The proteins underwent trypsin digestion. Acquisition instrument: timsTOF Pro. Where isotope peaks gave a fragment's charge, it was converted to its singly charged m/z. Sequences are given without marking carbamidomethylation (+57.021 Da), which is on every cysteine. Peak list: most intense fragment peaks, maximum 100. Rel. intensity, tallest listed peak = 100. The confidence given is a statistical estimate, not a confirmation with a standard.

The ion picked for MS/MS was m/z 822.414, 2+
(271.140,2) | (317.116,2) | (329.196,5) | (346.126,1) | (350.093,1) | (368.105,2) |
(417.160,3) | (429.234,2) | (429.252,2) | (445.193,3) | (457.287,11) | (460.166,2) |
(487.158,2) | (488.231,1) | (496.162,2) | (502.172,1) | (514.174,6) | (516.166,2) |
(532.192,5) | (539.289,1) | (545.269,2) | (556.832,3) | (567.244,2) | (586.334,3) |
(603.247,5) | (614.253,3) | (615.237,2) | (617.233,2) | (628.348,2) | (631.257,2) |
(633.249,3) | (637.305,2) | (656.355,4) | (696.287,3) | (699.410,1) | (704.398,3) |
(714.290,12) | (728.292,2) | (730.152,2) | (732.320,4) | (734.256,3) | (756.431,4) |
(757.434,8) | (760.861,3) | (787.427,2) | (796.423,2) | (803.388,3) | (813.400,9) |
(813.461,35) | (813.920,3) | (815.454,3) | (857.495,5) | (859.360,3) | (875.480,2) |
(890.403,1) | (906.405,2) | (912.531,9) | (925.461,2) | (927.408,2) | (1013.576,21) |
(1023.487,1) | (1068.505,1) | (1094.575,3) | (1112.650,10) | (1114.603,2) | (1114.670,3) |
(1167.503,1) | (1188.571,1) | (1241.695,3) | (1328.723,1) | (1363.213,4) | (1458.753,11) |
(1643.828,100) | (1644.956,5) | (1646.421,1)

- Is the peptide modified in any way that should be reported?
  No reportable modification.

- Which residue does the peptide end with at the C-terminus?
  Lysine, symbol K.

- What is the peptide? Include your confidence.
  GEESEVTVGGLEPGRK [confident, 99%]

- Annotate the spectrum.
  346.13: int(EES); 429.23: int(EVTV); 445.19: int(ESEV); 457.29: y4; 514.17: b5-H2O; 532.19: b5; 556.83: y11++; 586.33: y5; 631.26: b6; 656.36: y13-NH3++; 699.41: y6; 714.29: b7-H2O; 756.43: y7; 796.42: y8-NH3; 813.40: parent-H2O++; 813.46: y8; 912.53: y9; 927.41: b10-H2O; 1013.58: y10; 1112.65: y11; 1241.70: y12; 1328.72: y13; 1643.83: parent

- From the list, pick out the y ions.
  y4, y5, y6, y7, y8, y9, y10, y11, y12 and y13.